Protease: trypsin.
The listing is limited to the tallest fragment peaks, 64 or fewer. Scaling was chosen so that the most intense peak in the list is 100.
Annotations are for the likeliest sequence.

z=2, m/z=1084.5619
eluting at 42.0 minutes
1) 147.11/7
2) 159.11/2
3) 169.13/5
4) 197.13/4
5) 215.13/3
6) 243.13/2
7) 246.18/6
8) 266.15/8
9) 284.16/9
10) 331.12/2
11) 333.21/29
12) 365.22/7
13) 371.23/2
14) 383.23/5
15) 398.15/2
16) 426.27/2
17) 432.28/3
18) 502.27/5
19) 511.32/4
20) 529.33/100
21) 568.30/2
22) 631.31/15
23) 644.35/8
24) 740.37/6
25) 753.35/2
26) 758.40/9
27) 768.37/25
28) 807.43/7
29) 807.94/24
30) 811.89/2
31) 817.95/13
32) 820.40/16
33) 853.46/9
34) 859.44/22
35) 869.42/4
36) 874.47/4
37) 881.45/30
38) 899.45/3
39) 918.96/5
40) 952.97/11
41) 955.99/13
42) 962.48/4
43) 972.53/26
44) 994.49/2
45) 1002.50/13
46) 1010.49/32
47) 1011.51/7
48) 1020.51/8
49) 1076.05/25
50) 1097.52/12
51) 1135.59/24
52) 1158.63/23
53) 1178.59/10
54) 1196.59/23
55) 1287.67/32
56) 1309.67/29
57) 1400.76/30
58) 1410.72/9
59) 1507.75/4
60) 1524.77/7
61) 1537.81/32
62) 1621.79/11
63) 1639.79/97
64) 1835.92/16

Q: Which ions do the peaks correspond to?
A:
  147.11 y1 +K
  246.18 y2 +V
  333.21 y3 +S
  432.28 y4 +V
  529.33 y5 +P
  644.35 y6 +D
  758.40 y7 +N
  859.44 y8 +T
  972.53 y9 +L
  1158.63 y11 +SV
  1287.67 y12 +E
  1400.76 y13 +L
  1537.81 y14 +H
  899.45 y16++ +ME
  955.99 y17++ +L
  1020.51 y18++ +E
  371.23 b3 +KEL
  502.27 b4 +M
  631.31 b5 +E
  768.37 b6 +H
  881.45 b7 +L
  1010.49 b8 +E
  1097.52 b9 +S
  1196.59 b10 +V
  1309.67 b11 +L
  1410.72 b12 +T
  1524.77 b13 +N
  1639.79 b14 +D
  820.40 b14++
  1835.92 b16 +PV
  1011.51 b18++ +SV
  511.32 y5-H2O
  1178.59 b10-H2O
  1507.75 b13-NH3
  1621.79 b14-H2O
  811.89 b14-NH3++
  952.97 b17-H2O++
  1002.50 b18-H2O++
  740.37 a6
  853.46 a7
  1076.05 parent-NH3++
  169.13 PV-CO internal
  197.13 PV internal
  243.13 EL internal
  266.15 PVS-H2O internal
  284.16 PVS internal
  331.12 TND internal
  383.23 PVSV internal
  398.15 MEH internal

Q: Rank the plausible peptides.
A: KELMEHLESVLTNDPVSVK (99%)

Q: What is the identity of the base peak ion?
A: That peak, m/z 529.33, is y5: the last 5 residues (PVSVK), charge 1+.

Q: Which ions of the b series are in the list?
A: b3, b4, b5, b6, b7, b8, b9, b10, b11, b12, b13, b14, b16 and b18.

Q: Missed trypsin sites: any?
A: 1, namely after K1.